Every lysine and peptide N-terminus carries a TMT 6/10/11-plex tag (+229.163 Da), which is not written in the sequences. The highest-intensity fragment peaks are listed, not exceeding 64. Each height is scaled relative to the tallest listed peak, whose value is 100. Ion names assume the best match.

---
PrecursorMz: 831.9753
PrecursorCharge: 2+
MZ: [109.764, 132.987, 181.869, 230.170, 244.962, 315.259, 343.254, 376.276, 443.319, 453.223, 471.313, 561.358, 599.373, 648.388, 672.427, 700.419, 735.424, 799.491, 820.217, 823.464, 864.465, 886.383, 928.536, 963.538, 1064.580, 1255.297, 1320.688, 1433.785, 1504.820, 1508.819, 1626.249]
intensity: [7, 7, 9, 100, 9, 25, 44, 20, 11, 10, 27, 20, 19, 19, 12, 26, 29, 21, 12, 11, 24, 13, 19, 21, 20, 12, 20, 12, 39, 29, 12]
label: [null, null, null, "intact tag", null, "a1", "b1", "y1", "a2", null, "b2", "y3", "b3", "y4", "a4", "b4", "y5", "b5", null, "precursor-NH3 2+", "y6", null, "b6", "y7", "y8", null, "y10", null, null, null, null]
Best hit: LQQTVESSGQK
Posterior probability: 99%
Mods: only the fixed ones
Calculated monoisotopic mass: 1661.9354 Da
Precursor mass error: +0.4 ppm
Bonds covered: 9 of 10
Measured neutral mass: 1661.936 Da
Stretches of unproven order: G9-Q10

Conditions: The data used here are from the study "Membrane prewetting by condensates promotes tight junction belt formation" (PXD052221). The origin of the sample is Canis lupus familiaris. Experimental condition: strain: MDCK-II. The digestion used trypsin. Note that the instrument was Orbitrap Fusion Lumos.